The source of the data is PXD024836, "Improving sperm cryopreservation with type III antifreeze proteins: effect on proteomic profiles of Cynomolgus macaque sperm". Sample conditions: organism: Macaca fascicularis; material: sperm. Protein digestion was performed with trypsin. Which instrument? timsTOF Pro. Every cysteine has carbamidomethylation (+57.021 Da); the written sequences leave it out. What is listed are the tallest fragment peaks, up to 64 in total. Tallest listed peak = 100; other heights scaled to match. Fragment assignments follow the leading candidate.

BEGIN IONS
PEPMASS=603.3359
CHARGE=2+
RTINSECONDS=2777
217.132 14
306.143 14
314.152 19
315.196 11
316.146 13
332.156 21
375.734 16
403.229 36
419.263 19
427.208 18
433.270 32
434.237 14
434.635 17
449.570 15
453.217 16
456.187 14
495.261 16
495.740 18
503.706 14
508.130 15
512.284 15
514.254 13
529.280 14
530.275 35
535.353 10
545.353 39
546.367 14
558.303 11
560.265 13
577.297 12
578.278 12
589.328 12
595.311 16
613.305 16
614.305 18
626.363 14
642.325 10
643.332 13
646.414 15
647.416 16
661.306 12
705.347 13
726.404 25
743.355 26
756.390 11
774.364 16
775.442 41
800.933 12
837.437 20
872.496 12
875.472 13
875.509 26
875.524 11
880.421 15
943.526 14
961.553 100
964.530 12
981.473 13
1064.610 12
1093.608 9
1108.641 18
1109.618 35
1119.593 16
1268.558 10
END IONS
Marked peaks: [(545.353, "y5"), (646.414, "y6 +T"), (775.442, "y7 +E"), (961.553, "y9 +SV"), (1108.641, "y10 +F"), (332.156, "b3 +PFS"), (560.265, "b5 +VE"), (661.306, "b6 +T"), (315.196, "y6-17^2"), (943.526, "y9-18"), (314.152, "b3-18"), (756.390, "b7-18"), (217.132, "a2"), (316.146, "SVE internal")]
Rank 1: PFSVETLTLAK
Confidence: high
Modifications: none
Elemental formula: C56H92N12O17
Calculated monoisotopic mass: 1204.6703 Da
Precursor mass error: -10.9 ppm
Explained intensity: 29%
Neutral mass: 1204.657 Da
Residues the ladder does not order: L7-K11